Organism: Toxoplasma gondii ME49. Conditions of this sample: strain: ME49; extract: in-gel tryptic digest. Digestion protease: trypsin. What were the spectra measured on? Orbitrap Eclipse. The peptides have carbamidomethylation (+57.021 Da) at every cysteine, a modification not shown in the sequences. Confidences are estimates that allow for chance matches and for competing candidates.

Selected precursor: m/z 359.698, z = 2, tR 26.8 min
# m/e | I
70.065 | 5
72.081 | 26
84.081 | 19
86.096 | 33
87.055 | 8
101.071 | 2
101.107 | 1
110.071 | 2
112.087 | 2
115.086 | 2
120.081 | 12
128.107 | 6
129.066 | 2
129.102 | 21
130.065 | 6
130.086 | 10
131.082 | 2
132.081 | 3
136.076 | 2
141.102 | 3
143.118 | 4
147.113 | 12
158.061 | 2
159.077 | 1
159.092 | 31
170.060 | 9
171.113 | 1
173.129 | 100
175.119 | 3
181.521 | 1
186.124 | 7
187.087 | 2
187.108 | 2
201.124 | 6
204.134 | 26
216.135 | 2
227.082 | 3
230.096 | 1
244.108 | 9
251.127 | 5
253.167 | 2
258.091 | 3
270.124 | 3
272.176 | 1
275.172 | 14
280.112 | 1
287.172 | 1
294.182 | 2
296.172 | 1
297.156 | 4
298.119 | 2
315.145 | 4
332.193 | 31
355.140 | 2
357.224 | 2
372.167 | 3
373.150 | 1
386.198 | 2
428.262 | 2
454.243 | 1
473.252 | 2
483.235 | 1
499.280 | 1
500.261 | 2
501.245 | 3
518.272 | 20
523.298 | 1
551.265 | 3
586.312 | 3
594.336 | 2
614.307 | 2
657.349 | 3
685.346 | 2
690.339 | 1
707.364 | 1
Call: SLWGAGK (99%)
Molecular formula: C33H51N9O9
Backbone bonds with an ion: 5 of 6
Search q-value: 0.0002
Source protein: Uncharacterized protein (TGME49_250820, A0A125YIE5)
Species: Toxoplasma gondii
Observed mass: 717.381 Da
Stretches of unproven order: S1-L2
Fragment matches:
mz,ion
147.113,y1+
204.134,y2+
275.172,y3+
332.193,y4+
518.272,y5+
201.124,b2+
129.102,y1-H2O+
130.086,y1-NH3+
186.124,y2-H2O+
187.108,y2-NH3+
501.245,y5-NH3+
251.127,y5-NH3++
173.129,a2+
101.071,int(GA-CO)
129.066,int(GA)
244.108,int(WG)
315.145,int(WGA)
372.167,int(WGAG)
84.081,imm. K-NH3
86.096,imm. L/I
101.107,imm. K
159.092,imm. W